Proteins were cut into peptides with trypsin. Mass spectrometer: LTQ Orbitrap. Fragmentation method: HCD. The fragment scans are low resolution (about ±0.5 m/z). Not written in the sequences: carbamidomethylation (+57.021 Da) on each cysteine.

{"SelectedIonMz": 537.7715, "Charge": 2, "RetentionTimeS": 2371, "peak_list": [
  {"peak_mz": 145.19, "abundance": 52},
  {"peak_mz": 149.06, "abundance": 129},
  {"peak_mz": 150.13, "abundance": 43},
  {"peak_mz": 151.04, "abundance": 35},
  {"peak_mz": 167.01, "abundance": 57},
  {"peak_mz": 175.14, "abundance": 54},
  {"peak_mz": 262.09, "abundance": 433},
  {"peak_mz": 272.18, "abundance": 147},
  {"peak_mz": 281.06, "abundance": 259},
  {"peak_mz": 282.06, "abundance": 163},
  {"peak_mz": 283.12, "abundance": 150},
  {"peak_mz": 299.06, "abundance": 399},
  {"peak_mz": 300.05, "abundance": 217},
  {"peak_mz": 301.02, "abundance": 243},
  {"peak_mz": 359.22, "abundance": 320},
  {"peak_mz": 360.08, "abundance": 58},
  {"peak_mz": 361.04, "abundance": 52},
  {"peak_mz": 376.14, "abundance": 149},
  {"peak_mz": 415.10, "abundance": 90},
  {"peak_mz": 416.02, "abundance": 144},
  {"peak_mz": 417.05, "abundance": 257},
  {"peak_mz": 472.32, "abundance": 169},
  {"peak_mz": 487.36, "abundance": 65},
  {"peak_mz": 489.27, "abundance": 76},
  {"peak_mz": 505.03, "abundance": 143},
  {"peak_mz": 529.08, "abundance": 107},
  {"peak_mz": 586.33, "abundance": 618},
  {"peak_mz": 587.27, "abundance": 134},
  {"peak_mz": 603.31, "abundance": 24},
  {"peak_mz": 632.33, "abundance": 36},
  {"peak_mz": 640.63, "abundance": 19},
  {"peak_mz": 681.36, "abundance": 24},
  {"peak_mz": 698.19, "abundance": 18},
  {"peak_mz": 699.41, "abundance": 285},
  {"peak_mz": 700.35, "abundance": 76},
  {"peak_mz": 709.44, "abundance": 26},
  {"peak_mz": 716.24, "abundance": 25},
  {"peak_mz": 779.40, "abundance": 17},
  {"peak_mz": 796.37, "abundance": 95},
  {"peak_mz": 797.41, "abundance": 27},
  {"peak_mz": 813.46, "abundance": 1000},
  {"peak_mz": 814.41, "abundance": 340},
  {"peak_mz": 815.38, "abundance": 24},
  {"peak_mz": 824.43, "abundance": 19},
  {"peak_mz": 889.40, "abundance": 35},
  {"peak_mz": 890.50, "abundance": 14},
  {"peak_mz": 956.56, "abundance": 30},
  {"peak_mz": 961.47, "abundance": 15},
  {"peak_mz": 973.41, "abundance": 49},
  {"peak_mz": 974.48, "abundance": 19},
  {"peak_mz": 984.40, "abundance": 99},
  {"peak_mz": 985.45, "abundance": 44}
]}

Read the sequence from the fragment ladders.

With a charge of 2+, the precursor at m/z 537.7715 amounts to 1073.528 Da as a neutral molecule.

y series, reading in from the C-terminus, initial value water plus a proton (19.018):
y1 175.14: +156.12 = R
y2 272.18: +97.04 = P
y3 359.22: +87.04 = S
y4 472.32: +113.10 = L/I
y5 586.33: +114.01 = N
y6 699.41: +113.08 = L/I
y7 813.46: +114.05 = N
y8 973.41: +159.95 = C(+57.02)
Remainder from the last y ion to MH+: 101.13 = T

We read the b series from the N-terminus, starting from a proton (1.007):
b2 262.09: +261.08 = a gap, perhaps C(+57.02) + T, or F + N, or M(+15.99) + N
b3 376.14: +114.05 = N
b4 489.27: +113.13 = L/I
b5 603.31: +114.04 = N
b6 716.24: +112.93 = L/I
Final b -> MH+ less water: 340.29 = a gap (residues unknown)

Peptide: TCNINLSPR | calculated mass: 1073.529 Da. The steps do not tell L from I, so the letters chosen there are not shown by the ladders.

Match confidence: confident
Fragment ions: 175.14 y(1), 262.09 b(2), 272.18 y(2), 359.22 y(3), 360.08 y(3) M+1, 376.14 b(3), 472.32 y(4), 487.36 y(8)^2, 489.27 b(4), 529.08 precursor-18^2, 586.33 y(5), 587.27 y(5) M+1, 603.31 b(5), 681.36 y(6)-18, 699.41 y(6), 700.35 y(6) M+1, 716.24 b(6), 796.37 y(7)-17, 797.41 y(7)-17 M+1, 813.46 y(7), 814.41 y(7) M+1, 956.56 y(8)-17, 973.41 y(8), 974.48 y(8) M+1